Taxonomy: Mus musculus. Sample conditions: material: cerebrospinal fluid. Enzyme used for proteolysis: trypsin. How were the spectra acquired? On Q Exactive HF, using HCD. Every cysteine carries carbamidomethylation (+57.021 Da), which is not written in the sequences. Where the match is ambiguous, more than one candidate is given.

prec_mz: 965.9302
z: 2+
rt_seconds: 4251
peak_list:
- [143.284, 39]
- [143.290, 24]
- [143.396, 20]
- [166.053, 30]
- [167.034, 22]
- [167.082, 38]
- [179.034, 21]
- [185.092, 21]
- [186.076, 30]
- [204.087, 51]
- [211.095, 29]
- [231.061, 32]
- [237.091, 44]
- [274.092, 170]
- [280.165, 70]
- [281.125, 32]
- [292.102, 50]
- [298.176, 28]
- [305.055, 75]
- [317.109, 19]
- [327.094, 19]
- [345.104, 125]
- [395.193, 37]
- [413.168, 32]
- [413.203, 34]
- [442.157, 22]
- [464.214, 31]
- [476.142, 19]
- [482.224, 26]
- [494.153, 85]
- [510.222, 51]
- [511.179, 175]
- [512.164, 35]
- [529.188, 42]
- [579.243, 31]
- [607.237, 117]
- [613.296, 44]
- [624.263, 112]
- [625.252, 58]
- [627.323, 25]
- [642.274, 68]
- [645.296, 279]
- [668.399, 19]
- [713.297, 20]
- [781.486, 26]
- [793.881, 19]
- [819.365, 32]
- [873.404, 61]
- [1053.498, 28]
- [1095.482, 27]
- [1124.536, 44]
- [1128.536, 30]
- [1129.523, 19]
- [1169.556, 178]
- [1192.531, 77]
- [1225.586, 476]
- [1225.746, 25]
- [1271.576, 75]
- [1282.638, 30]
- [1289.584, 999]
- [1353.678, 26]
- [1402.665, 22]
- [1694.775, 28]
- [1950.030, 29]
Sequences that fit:
- DDNPSLPPFERPEAEAM(+15.99)	firm
Theoretical neutral mass: 1929.8415 Da | Mass error: +2.3 ppm | Cleavages seen: 10 of 16 | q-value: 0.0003 | Protein's organism: Mus musculus | Cleavage: one end was not made by the enzyme | Residues the ladder does not order: F9-E10, R11-E15
Identified fragments: y1 = 166.05; int(PS-H2O) = 167.08; int(PS) = 185.09; b2 = 231.06; y2 = 237.09; int(PSL-H2O) = 280.17; int(PSL) = 298.18; a3 = 317.11; b3-H2O = 327.09; b3 = 345.10; b4 = 442.16; b5-H2O = 511.18; b5-NH3 = 512.16; b5 = 529.19; y11-CH4SO^2 = 613.30; b6-H2O = 624.26; b6-NH3 = 625.25; int(PPFER) = 627.32; b6 = 642.27; y11^2 = 645.30; y14^2 = 793.88; y7 = 819.37; y9 = 1095.48; y10-CH4SO = 1128.54; y10 = 1192.53; y11-CH4SO = 1225.59; y11-H2O = 1271.58; y11 = 1289.58; y12 = 1402.67; b15 = 1694.78